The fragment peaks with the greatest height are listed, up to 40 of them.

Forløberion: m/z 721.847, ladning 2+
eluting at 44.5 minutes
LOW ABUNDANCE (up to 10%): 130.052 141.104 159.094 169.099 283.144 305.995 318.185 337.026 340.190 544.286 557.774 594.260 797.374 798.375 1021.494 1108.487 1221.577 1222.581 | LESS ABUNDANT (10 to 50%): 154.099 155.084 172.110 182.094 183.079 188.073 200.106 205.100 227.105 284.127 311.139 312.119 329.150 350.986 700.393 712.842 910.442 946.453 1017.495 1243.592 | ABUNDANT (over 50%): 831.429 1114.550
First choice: QAEPADMRPEIW, probability 99%
Chemical formula: C63H95N17O20S; Theoretical neutral mass: 1441.6660 Da; Explained intensity: 82%; Residues whose order the peaks leave open: Q1-A2, P9-E10
Peaks accounted for:
internal-PA-CO: 141.104
W immonium: 159.094
internal-PA: 169.099
a2: 172.110
b2-H2O: 182.094
b2-NH3: 183.079
b2: 200.106
y1: 205.100
internal-EP: 227.105
internal-PAD: 284.127
b3-H2O: 311.139
b3-NH3: 312.119
y2: 318.185
b3: 329.150
internal-PEI: 340.190
y4: 544.286
y9 2+: 557.774
b6-H2O: 594.260
y5: 700.393
precursor-H2O 2+: 712.842
y6: 831.429
y7: 946.453
y8: 1017.495
b10-NH3: 1108.487
y9: 1114.550
b11-NH3: 1221.577
b11-NH3 iso1: 1222.581
y10: 1243.592

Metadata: This sample is of Homo sapiens origin. Fragmentation = HCD.